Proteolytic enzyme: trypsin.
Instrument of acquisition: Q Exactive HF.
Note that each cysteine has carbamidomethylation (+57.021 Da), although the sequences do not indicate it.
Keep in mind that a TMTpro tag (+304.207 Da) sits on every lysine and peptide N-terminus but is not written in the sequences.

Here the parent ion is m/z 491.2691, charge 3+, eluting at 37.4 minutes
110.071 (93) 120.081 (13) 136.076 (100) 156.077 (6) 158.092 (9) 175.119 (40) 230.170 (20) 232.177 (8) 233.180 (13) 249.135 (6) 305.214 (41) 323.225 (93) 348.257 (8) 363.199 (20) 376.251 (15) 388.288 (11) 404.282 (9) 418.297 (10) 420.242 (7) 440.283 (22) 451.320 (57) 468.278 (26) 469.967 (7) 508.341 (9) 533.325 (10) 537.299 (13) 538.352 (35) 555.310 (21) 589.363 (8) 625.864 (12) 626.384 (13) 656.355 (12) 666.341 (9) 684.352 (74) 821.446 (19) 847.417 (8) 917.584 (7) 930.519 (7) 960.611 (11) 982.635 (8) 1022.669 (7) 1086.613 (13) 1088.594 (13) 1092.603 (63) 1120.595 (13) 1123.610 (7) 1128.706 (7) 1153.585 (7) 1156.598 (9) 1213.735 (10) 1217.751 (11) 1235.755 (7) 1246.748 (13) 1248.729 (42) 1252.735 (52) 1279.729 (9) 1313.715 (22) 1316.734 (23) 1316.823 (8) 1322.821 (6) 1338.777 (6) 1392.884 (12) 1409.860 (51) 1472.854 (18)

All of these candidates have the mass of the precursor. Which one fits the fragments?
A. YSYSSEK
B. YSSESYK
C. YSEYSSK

The answer is C. How many b and y ions does each candidate match? 3 for A, 3 for B and 6 for C.

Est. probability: 99%
What each peak is:
| m/z | ion |
|---|---|
| 136.076 | Y immonium |
| 684.352 | b3 |
| 451.320 | y1 |
| 305.214 | tag ion |
| 538.352 | y2 |
| 468.278 | b1 |
| 440.283 | a1 |
| 555.310 | b2 |
| 537.299 | b2-H2O |
| 656.355 | a3 |
| 666.341 | b3-H2O |
| 847.417 | b4 |